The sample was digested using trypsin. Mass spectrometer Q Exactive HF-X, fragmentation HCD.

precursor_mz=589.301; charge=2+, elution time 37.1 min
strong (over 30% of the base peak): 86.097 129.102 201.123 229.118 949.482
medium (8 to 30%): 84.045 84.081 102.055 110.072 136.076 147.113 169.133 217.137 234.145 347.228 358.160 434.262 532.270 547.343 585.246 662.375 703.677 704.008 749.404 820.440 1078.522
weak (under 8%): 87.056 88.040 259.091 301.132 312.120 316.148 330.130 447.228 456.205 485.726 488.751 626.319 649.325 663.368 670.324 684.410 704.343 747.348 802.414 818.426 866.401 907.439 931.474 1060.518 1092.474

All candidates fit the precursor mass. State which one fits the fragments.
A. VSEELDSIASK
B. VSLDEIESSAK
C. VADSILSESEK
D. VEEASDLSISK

Best fit: D
In terms of matched b and y ions, the counts are 4 for A, 2 for B, 2 for C and 12 for D.

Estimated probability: 99%
Peak assignments: 84.045 -> imm. E-H2O, 84.081 -> imm. K-NH3, 86.097 -> imm. L/I, 88.040 -> imm. D, 102.055 -> imm. E, 129.102 -> y1-H2O, 147.113 -> y1, 201.123 -> a2, 229.118 -> b2, 234.145 -> y2, 259.091 -> internal-EE, 312.120 -> internal-EEA-H2O, 316.148 -> internal-SDL, 330.130 -> internal-EEA, 347.228 -> y3, 358.160 -> b3, 434.262 -> y4, 547.343 -> y5, 662.375 -> y6, 749.404 -> y7, 820.440 -> y8, 931.474 -> y9-H2O, 949.482 -> y9, 1060.518 -> y10-H2O, 1078.522 -> y10